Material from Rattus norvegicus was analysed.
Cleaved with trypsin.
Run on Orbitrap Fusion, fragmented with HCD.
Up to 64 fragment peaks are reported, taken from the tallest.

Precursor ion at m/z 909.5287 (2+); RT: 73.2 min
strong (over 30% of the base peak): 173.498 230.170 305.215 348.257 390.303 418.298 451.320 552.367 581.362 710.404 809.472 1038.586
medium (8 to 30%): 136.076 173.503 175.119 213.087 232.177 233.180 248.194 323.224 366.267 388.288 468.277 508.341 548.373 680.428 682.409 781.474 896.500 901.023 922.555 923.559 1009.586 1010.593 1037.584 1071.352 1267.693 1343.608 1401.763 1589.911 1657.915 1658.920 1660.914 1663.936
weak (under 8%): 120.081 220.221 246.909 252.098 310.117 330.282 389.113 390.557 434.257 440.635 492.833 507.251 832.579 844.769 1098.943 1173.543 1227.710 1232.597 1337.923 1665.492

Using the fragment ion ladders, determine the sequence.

The precursor m/z of 909.5287 at charge 2+ translates to a neutral mass of 1817.043 Da.

y ions, from the C-terminus, starting at water plus a proton (19.018):
y1 451.320: +432.302 = K(+304.21)
y2 552.367: +101.047 = T
y3 680.428: +128.061 = Q
y4 781.474: +101.046 = T
y5 896.500: +115.026 = D
y6 1009.586: +113.086 = L/I
Last y ion to MH+: 808.46 = an unread stretch

b series, read from the N-terminus, beginning at a proton (1.007):
b1 418.298: +417.291 = L/I with the terminal +304.21
b2 581.362: +163.064 = Y
b3 710.404: +129.042 = E
b4 809.472: +99.068 = V
b5 922.555: +113.083 = L/I
b6 1037.584: +115.029 = D

Assigned peptide [+304.2071]-LYEVIDTQTK[+304.2071], theoretical mass 1817.043 Da. Telling L from I takes more than these masses.

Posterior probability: 99%
Fragment matches: 136.08 -> imm Y, 305.22 -> cleaved tag, 390.30 -> a1, 418.30 -> b1, 451.32 -> y1, 552.37 -> y2, 581.36 -> b2, 680.43 -> y3, 682.41 -> a3, 710.40 -> b3, 781.47 -> y4, 809.47 -> b4, 896.50 -> y5, 901.02 -> parent-NH3++, 922.56 -> b5, 1009.59 -> y6, 1010.59 -> y6 iso1, 1037.58 -> b6